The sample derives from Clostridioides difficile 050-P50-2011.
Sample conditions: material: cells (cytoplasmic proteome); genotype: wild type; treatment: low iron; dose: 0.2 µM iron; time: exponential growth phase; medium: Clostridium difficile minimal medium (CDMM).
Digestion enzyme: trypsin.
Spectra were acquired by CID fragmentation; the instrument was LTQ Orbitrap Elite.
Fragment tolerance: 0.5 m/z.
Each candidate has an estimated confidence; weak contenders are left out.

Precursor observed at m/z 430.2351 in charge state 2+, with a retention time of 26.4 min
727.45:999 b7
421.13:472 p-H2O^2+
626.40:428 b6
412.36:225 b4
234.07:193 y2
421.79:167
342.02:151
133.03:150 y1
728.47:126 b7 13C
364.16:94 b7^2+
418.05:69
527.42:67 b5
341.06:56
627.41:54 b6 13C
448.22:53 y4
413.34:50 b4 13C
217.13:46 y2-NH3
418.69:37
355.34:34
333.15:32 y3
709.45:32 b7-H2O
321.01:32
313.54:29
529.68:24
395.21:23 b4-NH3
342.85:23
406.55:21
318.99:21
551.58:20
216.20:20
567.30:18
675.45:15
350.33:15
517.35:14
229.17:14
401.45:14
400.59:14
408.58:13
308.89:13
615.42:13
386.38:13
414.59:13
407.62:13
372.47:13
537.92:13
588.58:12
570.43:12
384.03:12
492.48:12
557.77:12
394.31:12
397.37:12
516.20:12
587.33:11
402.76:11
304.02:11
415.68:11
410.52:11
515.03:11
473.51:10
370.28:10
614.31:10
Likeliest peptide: RGVVDVTN (confidence 99%)
Modifications: none
Monoisotopic mass: 858.4559 Da
Precursor error: -0.3 ppm
Explained intensity: 73%
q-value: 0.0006
Order taken from the database: R1-V4